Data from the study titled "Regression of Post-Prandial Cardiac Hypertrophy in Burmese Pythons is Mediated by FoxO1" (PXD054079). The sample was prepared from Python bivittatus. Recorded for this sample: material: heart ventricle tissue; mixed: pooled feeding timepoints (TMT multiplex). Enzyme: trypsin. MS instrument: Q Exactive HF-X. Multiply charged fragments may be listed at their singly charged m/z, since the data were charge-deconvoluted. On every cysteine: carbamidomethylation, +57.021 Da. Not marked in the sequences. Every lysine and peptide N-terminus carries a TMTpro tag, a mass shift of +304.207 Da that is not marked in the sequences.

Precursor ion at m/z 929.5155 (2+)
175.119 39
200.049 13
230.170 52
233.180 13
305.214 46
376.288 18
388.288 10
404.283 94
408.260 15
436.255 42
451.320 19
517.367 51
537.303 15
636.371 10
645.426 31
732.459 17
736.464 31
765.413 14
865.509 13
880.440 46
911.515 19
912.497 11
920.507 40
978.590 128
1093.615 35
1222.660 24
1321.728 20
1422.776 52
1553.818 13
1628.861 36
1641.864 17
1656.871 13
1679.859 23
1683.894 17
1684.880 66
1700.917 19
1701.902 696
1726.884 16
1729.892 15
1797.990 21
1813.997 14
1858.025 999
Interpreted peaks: y1 at 175.119, y3 at 736.464, y4 at 865.509, y5 at 978.590, y6 at 1093.615, y7 at 1222.660, y8 at 1321.728, y9 at 1422.776, b1 at 436.255, b2 at 537.303, b3 at 636.371, b4 at 765.413, b5 at 880.440, a1 at 408.260, parent-H2O^2 at 920.507, parent at 1858.025, whole tag at 305.214
Candidate sequences:
1. MTVEDLEKER | very high, 99%
Chemical formula: C67[13C]14H138N16[15N]4O26S
Calculated mass: 1857.0163 Da
Error: +0.1 ppm
Bond coverage: 8 of 9
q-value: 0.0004
From protein: Microtubule-associated protein RP/EB family member 1 (MAPRE1, A0A9F3W0V5)
Observed mass: 1857.016 Da
Order not shown by the fragments: K8-E9